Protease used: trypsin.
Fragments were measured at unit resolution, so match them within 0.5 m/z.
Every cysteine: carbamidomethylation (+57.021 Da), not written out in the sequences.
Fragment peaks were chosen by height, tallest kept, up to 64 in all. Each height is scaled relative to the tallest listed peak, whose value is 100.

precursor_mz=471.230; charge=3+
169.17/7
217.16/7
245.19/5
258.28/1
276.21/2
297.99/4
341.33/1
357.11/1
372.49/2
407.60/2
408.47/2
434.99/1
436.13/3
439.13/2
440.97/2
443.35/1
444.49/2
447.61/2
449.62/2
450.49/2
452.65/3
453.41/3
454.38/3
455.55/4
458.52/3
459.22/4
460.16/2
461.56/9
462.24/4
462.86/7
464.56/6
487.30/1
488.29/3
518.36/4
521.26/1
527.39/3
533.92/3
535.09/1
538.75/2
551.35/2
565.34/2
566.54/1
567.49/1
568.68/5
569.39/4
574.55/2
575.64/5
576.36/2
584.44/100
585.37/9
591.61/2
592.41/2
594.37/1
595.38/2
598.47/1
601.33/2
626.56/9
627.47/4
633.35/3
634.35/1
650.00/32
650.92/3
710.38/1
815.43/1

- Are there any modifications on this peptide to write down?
  No modification to report.

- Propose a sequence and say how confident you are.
  LMNEKYDIEEK
Conf.: very strong, 99%
Not ruled out: none

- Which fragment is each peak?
  276.21 = y2; 518.36 = y4; 462.86 = y7++; 527.39 = y8++; 584.44 = y9++; 650.00 = y10++; 245.19 = b2; 488.29 = b4; 217.16 = a2

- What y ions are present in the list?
  y2, y4, y7, y8, y9 and y10.